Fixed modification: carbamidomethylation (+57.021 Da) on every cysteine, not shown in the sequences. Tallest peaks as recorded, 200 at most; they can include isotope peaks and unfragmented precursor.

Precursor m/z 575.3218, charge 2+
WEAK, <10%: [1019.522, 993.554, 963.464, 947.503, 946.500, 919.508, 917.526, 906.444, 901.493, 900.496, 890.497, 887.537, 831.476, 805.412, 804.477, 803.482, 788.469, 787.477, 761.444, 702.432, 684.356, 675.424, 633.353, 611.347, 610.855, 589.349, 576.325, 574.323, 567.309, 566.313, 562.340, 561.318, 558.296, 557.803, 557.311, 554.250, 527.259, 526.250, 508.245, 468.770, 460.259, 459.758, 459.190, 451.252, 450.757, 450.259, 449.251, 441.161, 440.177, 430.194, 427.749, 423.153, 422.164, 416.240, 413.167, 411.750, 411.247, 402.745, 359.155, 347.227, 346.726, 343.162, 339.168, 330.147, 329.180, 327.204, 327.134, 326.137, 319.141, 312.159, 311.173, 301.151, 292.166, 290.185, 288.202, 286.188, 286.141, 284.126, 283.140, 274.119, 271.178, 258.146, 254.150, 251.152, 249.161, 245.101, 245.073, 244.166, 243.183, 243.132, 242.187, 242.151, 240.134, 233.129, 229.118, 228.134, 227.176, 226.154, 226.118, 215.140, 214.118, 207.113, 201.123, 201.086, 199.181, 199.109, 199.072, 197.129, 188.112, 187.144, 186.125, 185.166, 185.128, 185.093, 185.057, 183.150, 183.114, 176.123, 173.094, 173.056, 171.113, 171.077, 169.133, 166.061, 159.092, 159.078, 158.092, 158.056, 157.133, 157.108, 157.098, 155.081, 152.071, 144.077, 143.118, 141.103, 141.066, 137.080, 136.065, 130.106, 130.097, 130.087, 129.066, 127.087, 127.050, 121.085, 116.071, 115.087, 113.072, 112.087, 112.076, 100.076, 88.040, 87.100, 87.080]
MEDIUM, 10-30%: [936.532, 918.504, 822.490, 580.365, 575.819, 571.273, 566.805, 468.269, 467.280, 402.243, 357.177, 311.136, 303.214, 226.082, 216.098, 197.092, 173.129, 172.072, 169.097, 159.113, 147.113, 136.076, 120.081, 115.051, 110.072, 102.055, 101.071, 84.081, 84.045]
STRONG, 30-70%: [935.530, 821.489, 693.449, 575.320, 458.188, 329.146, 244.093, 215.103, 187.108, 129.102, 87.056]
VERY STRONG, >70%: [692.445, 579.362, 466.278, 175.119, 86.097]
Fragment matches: y1 (175.119); y2 (303.214); y3 (466.278); y4 (579.362); y4^2 (290.185); y5 (692.445); y5^2 (346.726); y6 (821.489); y6^2 (411.247); y7 (935.530); y7^2 (468.269); b2 (215.103); b3 (329.146); b4 (458.188); b5 (571.273); b6 (684.356); y1-18 (157.108); y1-17 (158.092); y2-17 (286.188); y3-17 (449.251); y4-17 (562.340); y5-17 (675.424); y6-18 (803.482); y6-18^2 (402.243); y7-18 (917.526); y7-17 (918.504); y7-17^2 (459.758); b2-18 (197.092); b3-18 (311.136); b4-18 (440.177); b4-17 (441.161); b5-17 (554.250); a1 (88.040); a2 (187.108); a3 (301.151); a4 (430.194); p-18^2 (566.313); p-17^2 (566.805); p^2 (575.320); int VN-28 (186.125); int LI-28 (199.181); int VN (214.118); int EL-28 (215.140); int NE-28 (216.098); int NE-18 (226.082); int LI (227.176); int EL (243.132); int NE (244.093); int YK (292.166); int NEL-18 (339.168); int VNE (343.162); int NEL (357.177); imm(E-18) (84.045); imm(K-17) (84.081); imm(L/I) (86.097); imm(N) (87.056); imm(E) (102.055); imm(R-17) (112.087); imm(Y) (136.076); imm(L/I) M+1 (87.100); imm(Y) M+1 (137.080); y1 M+1 (176.123); a2 M+1 (188.112); b3 M+1 (330.147); y5^2 M+1 (347.227); y6-18^2 M+1 (402.745); y6^2 M+1 (411.750); b4 M+1 (459.190); y7-17^2 M+1 (460.259); y3 M+1 (467.280); y7^2 M+1 (468.770); p-17^2 M+1 (567.309); p^2 M+1 (575.819); p^2 M+2 (576.325); y4 M+1 (580.365); y5 M+1 (693.449); y6 M+1 (822.490); y7-17 M+1 (919.508); y7 M+1 (936.532)
Plausible peptides: {"(fo)-SVNELIYKR": "probable"}
Chemical formula: C51H84N14O16
Theoretical neutral mass: 1148.6190 Da
Precursor error: +8.8 ppm
Intensity explained: 72%
Protein match: Large ribosomal subunit protein uL30 (Rpl7, P14148)
Taxon: Mus musculus

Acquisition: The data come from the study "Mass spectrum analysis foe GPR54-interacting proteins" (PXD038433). organism=Mus musculus. Sample details: strain: RAW264.7; material: macrophage cell line whole-cell lysate; time: 20 minutes; extract: anti-Gpr54 immunoprecipitation, on-bead tryptic digest. The peptides result from digestion with trypsin. For these measurements the instrument was Q Exactive and fragmentation was done by HCD.